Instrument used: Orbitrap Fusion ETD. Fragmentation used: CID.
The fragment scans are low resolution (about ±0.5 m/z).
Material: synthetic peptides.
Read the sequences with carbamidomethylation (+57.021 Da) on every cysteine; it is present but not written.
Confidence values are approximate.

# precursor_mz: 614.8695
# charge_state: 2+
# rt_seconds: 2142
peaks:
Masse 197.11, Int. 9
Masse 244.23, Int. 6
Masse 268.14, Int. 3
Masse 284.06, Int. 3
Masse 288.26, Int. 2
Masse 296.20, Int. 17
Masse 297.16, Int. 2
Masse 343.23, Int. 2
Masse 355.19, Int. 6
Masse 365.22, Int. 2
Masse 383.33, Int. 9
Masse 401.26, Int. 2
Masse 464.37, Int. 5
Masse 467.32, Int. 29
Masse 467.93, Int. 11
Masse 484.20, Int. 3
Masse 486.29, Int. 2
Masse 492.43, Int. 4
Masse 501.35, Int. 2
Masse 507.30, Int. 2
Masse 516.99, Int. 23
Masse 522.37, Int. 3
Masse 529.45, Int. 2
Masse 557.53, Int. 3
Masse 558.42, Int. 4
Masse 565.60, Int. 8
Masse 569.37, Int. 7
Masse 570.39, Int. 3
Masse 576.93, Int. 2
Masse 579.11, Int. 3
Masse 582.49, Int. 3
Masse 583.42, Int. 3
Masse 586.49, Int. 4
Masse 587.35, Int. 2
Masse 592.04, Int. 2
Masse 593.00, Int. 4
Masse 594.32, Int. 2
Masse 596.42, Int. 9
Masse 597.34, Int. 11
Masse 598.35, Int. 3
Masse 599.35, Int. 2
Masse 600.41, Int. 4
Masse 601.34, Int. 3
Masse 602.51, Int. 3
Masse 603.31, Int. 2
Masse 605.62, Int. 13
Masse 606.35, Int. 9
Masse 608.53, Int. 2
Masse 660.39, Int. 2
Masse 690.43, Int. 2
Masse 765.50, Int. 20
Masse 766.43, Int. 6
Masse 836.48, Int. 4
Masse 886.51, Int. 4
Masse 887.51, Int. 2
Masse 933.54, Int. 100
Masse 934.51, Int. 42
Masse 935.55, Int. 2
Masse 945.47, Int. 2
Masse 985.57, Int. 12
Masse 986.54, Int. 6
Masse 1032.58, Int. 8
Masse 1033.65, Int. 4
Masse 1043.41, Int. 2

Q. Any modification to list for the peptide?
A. The answer is no.

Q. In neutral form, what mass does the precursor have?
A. 1227.724 Da, i.e. (m/z − 1.00728) × 2.

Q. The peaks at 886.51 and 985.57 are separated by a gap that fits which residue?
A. A difference of 99.06 is observed; it matches valine (V), residue mass 99.07.

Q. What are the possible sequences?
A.
- VPVPAPVPEVPK - near certain

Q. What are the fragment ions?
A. 933.54: y(9) | 934.51: y(9) 13C | 467.32: y(9)(2+) | 516.99: y(10)(2+) | 765.50: y(7) | 296.20: b(3) | 605.62: p-18(2+) | 985.57: b(10) | 197.11: b(2) | 383.33: y(7)(2+) | 565.60: y(11)(2+) | 1032.58: y(10) | 569.37: y(5) | 766.43: y(7) 13C | 244.23: y(2) | 986.54: b(10) 13C | 464.37: b(5) | 836.48: y(8) | 1033.65: y(10) 13C | 886.51: b(9) | 570.39: y(5) 13C | 268.14: a(3) | 660.39: b(7) | 365.22: a(4) | 343.23: y(3) | 887.51: b(9) 13C